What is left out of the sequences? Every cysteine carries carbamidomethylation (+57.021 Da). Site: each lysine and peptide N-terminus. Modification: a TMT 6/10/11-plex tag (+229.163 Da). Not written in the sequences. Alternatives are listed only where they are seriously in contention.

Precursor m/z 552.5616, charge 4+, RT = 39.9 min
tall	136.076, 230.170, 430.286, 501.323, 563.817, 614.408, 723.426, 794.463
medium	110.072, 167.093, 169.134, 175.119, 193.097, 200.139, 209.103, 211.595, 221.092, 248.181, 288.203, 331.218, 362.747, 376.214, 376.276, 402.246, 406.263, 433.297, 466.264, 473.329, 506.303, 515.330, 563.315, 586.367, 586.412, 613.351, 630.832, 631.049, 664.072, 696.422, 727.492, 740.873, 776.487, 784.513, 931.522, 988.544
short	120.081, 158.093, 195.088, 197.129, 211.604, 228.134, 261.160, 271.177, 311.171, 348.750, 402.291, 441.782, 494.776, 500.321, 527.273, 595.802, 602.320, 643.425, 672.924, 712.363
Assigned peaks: 175.119 y1 +R, 288.203 y2 +L, 402.246 y3 +N, 515.330 y4 +L, 586.367 y5 +A, 723.426 y6 +H, 794.463 y7 +A, 931.522 y8 +H, 466.264 y8^2, 988.544 y9 +G, 494.776 y9^2, 602.320 y11^2 +SQ, 630.832 y12^2 +G, 712.363 y13^2 +Y, 740.873 y14^2 +G, 331.218 b1 +T, 430.286 b2 +V, 501.323 b3 +A, 614.408 b4 +I, 727.492 b5 +I, 784.513 b6 +G, 158.093 y1-NH3, 271.177 y2-NH3, 402.291 a2, 473.329 a3, 586.412 a4, 167.093 int. GH-CO, 193.097 int. GY-CO, 195.088 int. GH, 200.139 int. LN-CO, 209.103 int. HA, 221.092 int. GY, 228.134 int. LN, 110.072 immonium H, 136.076 immonium Y, 230.170 cleaved tag
Peptide: TVAIIGYGSQGHAHALNLR (prob. 0.99)
Modified residues: only the fixed ones
Formula: C95[13C]4H160N29[15N]O27
Precursor error: -0.0 ppm
Explained intensity: 73%
Cleavages seen: 17 of 18
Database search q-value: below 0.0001
Stretches of unproven order: S9-Q10

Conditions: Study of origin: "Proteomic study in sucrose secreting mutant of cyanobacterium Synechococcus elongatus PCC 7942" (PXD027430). This one is from Synechococcus elongatus PCC 7942 = FACHB-805. The sample: strain: PCC 7942. The digesting enzyme was trypsin. Instrument = Q Exactive HF.